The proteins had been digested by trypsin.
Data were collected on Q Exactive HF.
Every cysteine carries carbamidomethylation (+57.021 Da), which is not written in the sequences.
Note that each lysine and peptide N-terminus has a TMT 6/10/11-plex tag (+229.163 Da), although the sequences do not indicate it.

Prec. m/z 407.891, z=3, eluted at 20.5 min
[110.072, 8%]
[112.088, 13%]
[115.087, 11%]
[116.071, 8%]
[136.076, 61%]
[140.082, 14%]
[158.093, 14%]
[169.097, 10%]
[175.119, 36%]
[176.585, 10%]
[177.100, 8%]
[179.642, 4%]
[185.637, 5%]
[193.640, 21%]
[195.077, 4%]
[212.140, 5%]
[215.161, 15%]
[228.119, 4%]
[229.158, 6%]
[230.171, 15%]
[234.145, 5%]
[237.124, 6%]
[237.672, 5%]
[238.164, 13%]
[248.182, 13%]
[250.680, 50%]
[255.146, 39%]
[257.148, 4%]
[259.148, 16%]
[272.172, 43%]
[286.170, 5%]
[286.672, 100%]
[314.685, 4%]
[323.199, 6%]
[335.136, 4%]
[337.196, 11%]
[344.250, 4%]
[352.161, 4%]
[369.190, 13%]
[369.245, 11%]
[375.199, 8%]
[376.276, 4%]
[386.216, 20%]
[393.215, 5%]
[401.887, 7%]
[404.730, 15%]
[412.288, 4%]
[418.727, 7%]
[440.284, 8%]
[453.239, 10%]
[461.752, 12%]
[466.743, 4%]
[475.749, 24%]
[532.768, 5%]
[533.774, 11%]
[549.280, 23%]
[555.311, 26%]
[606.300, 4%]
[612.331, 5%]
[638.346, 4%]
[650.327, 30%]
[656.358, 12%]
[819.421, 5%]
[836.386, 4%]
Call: GRESSGFPR
Chance of being right: 0.20
Runners-up: RTENYGPR [0.15]; other [0.65]
More than one sequence is compatible with the scan.
Fragment annotation for the leading candidate:
- 112.088: immonium R-17
- 158.093: y1-17
- 175.119: y1
- 230.171: tag ion
- 255.146: y2-17
- 272.172: y2
- 286.672: b3(2+)
- 401.887: parent-18(3+)
- 466.743: b7-18(2+)
- 475.749: b7(2+)
- 555.311: b3-17
- 650.327: y6